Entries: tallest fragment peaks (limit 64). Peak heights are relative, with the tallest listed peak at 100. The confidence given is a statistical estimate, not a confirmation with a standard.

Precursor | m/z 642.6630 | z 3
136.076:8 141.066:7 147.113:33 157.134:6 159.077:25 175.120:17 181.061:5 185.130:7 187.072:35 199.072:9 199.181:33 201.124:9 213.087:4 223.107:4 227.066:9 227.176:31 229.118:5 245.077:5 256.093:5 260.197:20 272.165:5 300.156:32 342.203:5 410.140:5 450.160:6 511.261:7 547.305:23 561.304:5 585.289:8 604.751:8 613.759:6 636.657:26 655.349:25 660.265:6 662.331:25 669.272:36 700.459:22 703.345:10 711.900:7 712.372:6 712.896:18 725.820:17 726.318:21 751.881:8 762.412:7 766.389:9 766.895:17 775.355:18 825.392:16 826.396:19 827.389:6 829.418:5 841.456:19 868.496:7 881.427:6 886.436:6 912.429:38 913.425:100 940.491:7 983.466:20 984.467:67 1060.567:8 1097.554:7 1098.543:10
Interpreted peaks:
| m/z | ion |
|---|---|
| 147.113 | y1 |
| 260.197 | y2 |
| 700.459 | y6 |
| 655.349 | y11²⁺ |
| 711.900 | y12²⁺ |
| 762.412 | y13²⁺ |
| 841.456 | y15²⁺ |
| 561.304 | y15³⁺ |
| 245.077 | b2 |
| 613.759 | b11²⁺ |
| 227.066 | b2-H2O |
| 604.751 | b11-H2O²⁺ |
| 669.272 | b12-H2O²⁺ |
| 725.820 | b13-H2O²⁺ |
| 775.355 | b14-H2O²⁺ |
| 881.427 | b16-H2O²⁺ |
| 636.657 | precursor-H2O³⁺ |
| 342.203 | int ELV |
| 136.076 | imm Y |
| 726.318 | b13-H2O²⁺ M+1 |
Best hit: EDGTTLHDGYHELVVLK, probable, 90%
Calculated monoisotopic mass: 1924.9531 Da
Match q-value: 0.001
Protein: Dedicator of cytokinesis protein 2 (Dock2, Q8C3J5)
Organism: Mus musculus
Observed mass: 1924.967 Da
Probable co-eluting peptide: GELASYDMQLR, charge 2, m/z 641.81; its peaks: y1 175.120, b2 187.072, b3 300.156, y4 547.305, y5 662.331, y6 825.392, y7 912.429, y8 983.466

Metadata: Organism: Mus musculus. The sample: strain: EL4; tumor type: T cell lymphoma; extract: membrane-enriched fraction. Digestion of the proteins employed trypsin. Mass spectrometer: Q Exactive. Fragmentation method: HCD.